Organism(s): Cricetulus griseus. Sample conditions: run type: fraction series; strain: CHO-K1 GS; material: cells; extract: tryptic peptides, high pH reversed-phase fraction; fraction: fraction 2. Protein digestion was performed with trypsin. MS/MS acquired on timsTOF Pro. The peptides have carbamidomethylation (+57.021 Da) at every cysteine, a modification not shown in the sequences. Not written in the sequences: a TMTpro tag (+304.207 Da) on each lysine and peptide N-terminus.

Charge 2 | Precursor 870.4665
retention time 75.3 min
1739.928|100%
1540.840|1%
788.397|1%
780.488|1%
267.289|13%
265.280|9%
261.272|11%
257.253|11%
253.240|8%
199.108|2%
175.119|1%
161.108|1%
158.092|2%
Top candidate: QYALATPGATGETR (60%)
Observed mass: 1738.918 Da
Interpreted peaks: y1 (175.119), y8 (788.397), y1-NH3 (158.092), precursor (1739.928)